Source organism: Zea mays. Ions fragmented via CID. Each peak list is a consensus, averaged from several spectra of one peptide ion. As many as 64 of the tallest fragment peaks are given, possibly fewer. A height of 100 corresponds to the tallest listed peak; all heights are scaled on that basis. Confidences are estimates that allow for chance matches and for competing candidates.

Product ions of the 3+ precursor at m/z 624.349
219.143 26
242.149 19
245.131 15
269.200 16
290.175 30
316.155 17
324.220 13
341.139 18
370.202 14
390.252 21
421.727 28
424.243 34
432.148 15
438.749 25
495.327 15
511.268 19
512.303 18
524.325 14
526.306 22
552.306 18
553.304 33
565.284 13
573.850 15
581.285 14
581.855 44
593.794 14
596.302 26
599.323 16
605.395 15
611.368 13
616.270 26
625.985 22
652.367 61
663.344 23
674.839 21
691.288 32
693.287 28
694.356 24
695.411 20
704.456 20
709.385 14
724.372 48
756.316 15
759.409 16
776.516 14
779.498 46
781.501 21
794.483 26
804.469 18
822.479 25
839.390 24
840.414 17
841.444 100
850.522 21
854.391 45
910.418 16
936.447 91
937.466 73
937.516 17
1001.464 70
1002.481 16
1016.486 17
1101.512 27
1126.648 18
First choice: GLPGVLWVLPDSYIDVK
Posterior probability: 90%
Mods: none
Monoisotopic mass: 1870.0240 Da
Matched intensity: 20%
Backbone bonds with an ion: 5 of 16
Annotation: 724.372 (y6) | 839.390 (y7) | 936.447 (y8) | 424.243 (b5) | 822.479 (b8) | 804.469 (b8-H2O) | 794.483 (a8) | 937.466 (y8 M+1)